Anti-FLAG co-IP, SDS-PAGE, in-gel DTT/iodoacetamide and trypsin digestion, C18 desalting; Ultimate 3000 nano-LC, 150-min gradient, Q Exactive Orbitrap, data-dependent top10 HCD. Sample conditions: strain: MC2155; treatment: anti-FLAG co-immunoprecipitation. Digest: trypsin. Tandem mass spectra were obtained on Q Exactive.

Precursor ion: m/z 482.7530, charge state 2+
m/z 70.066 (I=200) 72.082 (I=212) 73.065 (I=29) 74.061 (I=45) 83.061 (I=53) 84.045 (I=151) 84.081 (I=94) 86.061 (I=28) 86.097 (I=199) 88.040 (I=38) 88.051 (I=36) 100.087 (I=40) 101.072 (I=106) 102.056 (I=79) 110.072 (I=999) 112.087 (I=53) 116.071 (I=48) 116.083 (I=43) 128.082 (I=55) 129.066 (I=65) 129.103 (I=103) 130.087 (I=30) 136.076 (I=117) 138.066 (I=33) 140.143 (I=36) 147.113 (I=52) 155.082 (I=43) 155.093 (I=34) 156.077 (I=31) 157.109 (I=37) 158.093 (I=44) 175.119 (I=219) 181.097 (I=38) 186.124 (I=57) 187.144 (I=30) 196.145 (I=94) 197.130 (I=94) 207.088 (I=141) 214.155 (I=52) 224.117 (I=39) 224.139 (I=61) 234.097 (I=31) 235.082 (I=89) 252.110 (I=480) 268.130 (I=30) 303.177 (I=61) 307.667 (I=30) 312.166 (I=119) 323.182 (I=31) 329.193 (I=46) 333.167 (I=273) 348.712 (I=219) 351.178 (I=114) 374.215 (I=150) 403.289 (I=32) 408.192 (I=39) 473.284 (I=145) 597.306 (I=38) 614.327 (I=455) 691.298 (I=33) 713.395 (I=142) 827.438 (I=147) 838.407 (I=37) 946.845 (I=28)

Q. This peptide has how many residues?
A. 9 residues.

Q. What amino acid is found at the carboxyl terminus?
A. It is arginine (R).

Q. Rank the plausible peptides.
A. HNVPTSPGR
Certainty: 0.99

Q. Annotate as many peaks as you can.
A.
imm P: 70.066
imm V: 72.082
imm T: 74.061
imm H: 110.072
imm R-NH3: 112.087
PG internal: 155.082
y1-H2O: 157.109
y1-NH3: 158.093
y1: 175.119
VP internal: 197.130
a2: 224.117
b2-H2O: 234.097
b2-NH3: 235.082
b2: 252.110
y6 2+: 307.667
y3-NH3: 312.166
a3: 323.182
y3: 329.193
b3-H2O: 333.167
b3: 351.178
y6: 614.327
y7: 713.395
y8: 827.438

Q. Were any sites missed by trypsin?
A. No site was missed.

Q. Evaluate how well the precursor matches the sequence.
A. Since the calculated m/z is 482.7516, the error works out to +2.9 ppm.